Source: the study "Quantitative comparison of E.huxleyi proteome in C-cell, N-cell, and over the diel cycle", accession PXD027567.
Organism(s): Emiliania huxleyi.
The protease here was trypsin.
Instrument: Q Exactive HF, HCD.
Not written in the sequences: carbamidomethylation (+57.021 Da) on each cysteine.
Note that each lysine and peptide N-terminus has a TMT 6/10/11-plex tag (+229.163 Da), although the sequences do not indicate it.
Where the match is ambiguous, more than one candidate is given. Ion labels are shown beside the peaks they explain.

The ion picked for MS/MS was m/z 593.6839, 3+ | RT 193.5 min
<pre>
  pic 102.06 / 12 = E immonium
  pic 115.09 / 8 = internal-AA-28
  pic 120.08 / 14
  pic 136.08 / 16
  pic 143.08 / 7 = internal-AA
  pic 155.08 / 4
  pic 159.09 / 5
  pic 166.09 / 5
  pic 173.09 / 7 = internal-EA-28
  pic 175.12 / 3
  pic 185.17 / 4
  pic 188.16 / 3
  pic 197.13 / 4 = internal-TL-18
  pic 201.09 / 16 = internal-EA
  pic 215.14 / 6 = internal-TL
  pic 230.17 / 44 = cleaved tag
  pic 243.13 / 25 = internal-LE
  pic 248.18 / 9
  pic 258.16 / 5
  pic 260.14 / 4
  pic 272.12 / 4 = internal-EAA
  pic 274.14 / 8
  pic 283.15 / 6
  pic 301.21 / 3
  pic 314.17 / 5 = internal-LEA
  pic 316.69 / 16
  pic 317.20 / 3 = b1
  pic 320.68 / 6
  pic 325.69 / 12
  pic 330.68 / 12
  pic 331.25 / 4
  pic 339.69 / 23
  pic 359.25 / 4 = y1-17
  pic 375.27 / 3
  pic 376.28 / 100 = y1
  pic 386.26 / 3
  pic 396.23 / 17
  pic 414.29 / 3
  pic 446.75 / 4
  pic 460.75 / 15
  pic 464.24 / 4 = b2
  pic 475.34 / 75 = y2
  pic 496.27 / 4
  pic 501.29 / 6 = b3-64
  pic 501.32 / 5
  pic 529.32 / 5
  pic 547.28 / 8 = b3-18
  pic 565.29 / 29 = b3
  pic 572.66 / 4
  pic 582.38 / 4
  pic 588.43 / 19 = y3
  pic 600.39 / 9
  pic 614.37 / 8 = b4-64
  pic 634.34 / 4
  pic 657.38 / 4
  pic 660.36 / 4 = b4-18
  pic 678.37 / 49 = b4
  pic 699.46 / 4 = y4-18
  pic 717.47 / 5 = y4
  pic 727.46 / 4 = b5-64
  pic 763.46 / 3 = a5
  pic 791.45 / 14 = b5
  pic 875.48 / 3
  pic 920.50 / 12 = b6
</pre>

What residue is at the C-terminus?
K, that is, lysine.

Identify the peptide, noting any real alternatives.
- SM(+15.99)TLLEAAELVK (prob. 99%)

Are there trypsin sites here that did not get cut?
It has none.

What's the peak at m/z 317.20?
That peak, m/z 317.20, is b1: the first residue (S), charge 1+.